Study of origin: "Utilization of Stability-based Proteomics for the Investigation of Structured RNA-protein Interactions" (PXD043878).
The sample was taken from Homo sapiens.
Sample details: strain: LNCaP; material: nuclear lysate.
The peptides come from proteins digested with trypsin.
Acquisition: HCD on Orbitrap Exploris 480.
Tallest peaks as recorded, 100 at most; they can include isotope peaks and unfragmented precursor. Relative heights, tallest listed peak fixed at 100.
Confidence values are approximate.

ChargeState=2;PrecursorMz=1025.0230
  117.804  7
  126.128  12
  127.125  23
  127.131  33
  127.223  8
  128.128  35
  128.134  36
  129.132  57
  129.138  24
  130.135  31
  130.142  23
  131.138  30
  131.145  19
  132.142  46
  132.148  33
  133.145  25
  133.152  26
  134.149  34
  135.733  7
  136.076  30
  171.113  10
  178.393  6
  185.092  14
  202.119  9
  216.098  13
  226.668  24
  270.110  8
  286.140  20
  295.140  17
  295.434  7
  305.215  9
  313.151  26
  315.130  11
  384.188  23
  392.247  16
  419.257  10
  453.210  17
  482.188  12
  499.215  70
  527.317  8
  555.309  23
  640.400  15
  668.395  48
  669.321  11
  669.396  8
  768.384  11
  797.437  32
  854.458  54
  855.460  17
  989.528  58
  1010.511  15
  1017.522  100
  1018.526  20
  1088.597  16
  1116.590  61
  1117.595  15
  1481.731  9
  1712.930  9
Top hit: [TMTpro]-SYIEGYVPSQADVAVF (prob. 0.90)
Molecular formula: C89[13C]7H142N18[15N]2O29
Theoretical neutral mass: 2048.0427 Da
Cleavages seen: 7 of 15
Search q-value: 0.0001
Protein's organism: Homo sapiens
Measured neutral mass: 2048.031 Da
Residues whose order the peaks leave open: P8-F16
Ion assignments: 126.128 is reporter ion | 127.125 is reporter ion | 127.131 is reporter ion | 128.128 is reporter ion | 128.134 is reporter ion | 129.132 is reporter ion | 129.138 is reporter ion | 130.135 is reporter ion | 130.142 is reporter ion | 131.138 is reporter ion | 131.145 is reporter ion | 132.142 is reporter ion | 132.148 is reporter ion | 133.145 is reporter ion | 133.152 is reporter ion | 134.149 is reporter ion | 136.076 is Y immonium | 171.113 is int. VA | 185.092 is int. PS | 216.098 is int. SQ | 286.140 is int. ADV | 295.140 is int. PSQ-H2O | 305.215 is tag ion | 313.151 is int. PSQ | 315.130 is int. QAD | 384.188 is int. PSQA | 392.247 is b1 | 499.215 is int. PSQAD | 527.317 is a2 | 555.309 is b2 | 640.400 is a3 | 668.395 is b3 | 669.396 is b3 13C | 797.437 is b4 | 854.458 is b5 | 855.460 is b5 13C | 989.528 is a6 | 1017.522 is b6 | 1018.526 is b6 13C | 1088.597 is a7 | 1116.590 is b7 | 1117.595 is b7 13C